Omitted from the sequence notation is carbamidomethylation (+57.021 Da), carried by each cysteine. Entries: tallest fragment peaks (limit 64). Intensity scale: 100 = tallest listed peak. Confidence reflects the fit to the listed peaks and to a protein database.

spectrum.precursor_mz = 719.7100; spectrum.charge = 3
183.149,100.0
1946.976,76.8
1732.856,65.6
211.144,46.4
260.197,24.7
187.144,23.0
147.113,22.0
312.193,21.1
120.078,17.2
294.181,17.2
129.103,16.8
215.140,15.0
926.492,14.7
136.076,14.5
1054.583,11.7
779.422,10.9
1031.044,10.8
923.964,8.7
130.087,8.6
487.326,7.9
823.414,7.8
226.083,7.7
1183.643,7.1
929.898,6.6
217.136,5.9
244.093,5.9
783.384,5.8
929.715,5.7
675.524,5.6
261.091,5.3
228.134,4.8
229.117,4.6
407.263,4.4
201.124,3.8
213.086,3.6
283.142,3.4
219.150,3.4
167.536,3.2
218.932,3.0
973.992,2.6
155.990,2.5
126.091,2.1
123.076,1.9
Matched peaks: 147.113 y1+, 260.197 y2+, 187.144 y3++, 487.326 y4+, 779.422 y6+, 926.492 y7+, 1054.583 y8+, 1183.643 y9+, 823.414 y13++, 1732.856 y14+, 1946.976 y16+, 973.992 y16++, 211.144 b2+, 312.193 b3+, 129.103 y1-H2O+, 130.087 y1-NH3+, 294.181 b3-H2O+, 407.263 b4-H2O+, 183.149 a2+, 201.124 int. IS, 215.140 int. LT, 226.083 int. EN-H2O, 228.134 int. NI, 244.093 int. EN, 261.091 int. EM, 120.078 imm. F, 136.076 imm. Y
Suggested sequence: PLTISTTEMEKFYENILK
How sure: 0.99
Modifications: none; Precursor mass error: +0.3 ppm; Share of listed intensity explained: 88%; Bond coverage: 12 of 17; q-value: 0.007; Taxon: Plasmodium falciparum; Neutral mass: 2156.108 Da; Order not fixed by the main ion series: P1-L2, T6-M9, Y13-E14

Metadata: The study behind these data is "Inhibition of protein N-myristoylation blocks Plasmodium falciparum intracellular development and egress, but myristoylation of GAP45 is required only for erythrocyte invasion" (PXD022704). The origin of the sample is Plasmodium falciparum 3D7. The study tests how inhibiting N-myristoyltransferase with IMP-1002 during schizogony affects protein myristoylation in synchronized blood-stage Plasmodium falciparum. Parasites were metabolically labelled with the myristic acid analogue YnMyr for 11 hours (34 to 45 hours post-invasion) in the presence of IMP-1002 or DMSO. Labelled proteins were click-tagged, enriched on neutravidin and quantified label-free, with 3 biological replicates each injected 3 times. Sample conditions: strain: 3D7; material: schizont-stage parasites (saponin-lysed infected erythrocytes); treatment: vehicle (DMSO); time: 11 hours labelling, 34 to 45 hours post-invasion; medium: RPMI 1640 with Albumax II; extract: YnMyr-labelled proteins, neutravidin enriched. Proteins were subjected to digestion with trypsin. For these measurements the instrument was Q Exactive.